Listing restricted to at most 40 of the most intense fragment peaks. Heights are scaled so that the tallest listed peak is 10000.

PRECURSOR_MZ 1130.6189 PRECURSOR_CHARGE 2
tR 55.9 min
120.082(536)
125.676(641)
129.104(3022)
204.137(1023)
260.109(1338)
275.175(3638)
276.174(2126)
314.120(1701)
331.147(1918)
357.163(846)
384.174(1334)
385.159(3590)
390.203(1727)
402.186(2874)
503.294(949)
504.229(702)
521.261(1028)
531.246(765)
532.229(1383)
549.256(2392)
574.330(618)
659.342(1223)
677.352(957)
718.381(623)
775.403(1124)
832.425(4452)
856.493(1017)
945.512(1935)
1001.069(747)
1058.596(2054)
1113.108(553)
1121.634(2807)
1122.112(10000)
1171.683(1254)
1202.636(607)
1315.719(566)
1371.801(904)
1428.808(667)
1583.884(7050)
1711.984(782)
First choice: QMAAFKPDTVILLGGGSALDAGK - 0.99
Mods: none; Calculated mass: 2259.1933 Da; Backbone bonds with an ion: 16 of 22; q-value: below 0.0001; Stretches of unproven order: Q1-M2, P7-D8, T9-V10, G16-S17, A18-L19, G22-K23
Peak identities: {"120.082": "Imm-F", "129.104": "y1-H2O", "204.137": "y2", "260.109": "b2", "275.175": "y3", "276.174": "internal-FK", "314.120": "b3-NH3", "331.147": "b3", "384.174": "b4-H2O", "385.159": "b4-NH3", "390.203": "y4", "402.186": "b4", "521.261": "a5", "531.246": "b5-H2O", "532.229": "b5-NH3", "549.256": "b5", "574.330": "y6", "659.342": "b6-H2O", "677.352": "b6", "718.381": "y8", "775.403": "y9", "832.425": "y10", "856.493": "y18++", "945.512": "y11", "1001.069": "y21++", "1058.596": "y12", "1122.112": "p-NH3++", "1171.683": "y13", "1202.636": "b11", "1315.719": "b12", "1371.801": "y15", "1428.808": "b13", "1583.884": "y17", "1711.984": "y18"}

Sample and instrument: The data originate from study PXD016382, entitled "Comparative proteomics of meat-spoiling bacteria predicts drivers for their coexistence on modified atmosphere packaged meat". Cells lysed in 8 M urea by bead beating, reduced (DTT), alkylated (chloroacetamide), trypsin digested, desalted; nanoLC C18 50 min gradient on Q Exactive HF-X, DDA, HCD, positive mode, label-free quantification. Sample details: material: bacterial cells; medium: meat simulation medium; time: exponential growth phase. Proteolytic enzyme: trypsin. Spectra were recorded on Q Exactive HF-X using HCD fragmentation.